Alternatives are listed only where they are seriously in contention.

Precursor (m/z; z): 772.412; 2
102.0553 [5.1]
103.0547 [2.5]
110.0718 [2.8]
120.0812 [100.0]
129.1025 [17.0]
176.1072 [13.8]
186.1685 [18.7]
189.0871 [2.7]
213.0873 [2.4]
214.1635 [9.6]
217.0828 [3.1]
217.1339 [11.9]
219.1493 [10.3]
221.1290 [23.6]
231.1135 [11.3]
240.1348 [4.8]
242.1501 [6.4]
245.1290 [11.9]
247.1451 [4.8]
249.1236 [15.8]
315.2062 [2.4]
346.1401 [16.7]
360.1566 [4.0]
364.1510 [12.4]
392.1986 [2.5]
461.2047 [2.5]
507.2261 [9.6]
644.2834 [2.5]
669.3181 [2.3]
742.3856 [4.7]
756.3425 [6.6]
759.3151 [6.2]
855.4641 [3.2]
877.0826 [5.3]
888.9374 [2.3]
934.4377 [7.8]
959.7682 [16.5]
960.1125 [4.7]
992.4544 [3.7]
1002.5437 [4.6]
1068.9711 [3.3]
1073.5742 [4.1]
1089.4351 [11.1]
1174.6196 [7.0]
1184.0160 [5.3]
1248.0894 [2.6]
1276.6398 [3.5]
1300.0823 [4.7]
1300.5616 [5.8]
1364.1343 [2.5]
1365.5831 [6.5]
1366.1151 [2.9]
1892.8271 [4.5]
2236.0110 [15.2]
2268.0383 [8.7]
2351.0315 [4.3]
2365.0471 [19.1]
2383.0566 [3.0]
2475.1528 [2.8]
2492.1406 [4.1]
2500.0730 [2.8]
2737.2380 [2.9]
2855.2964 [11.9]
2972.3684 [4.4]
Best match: GALQTAFIGYFLDK (highly likely, 90%)
Modifications: none | Molecular formula: C74H110N16O20 | Theoretical neutral mass: 1542.8082 Da | Backbone bonds with an ion: 6 of 13 | Observed mass: 1542.809 Da | Residues the ladder does not order: G1-L3, G9-K14
Matched peaks:
* 120.0812 = F immonium
* 129.1025 = y1-H2O
* 1174.6196 = y10
* 242.1501 = b3
* 742.3856 = y6
* 1002.5437 = y8
* 1073.5742 = y9
* 855.4641 = y7

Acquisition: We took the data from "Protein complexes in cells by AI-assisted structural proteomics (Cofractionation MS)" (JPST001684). Organism of origin: Bacillus subtilis subsp. subtilis str. 168. The sample: strain: 168. Proteolysis was carried out with trypsin. Note that the instrument was Q Exactive.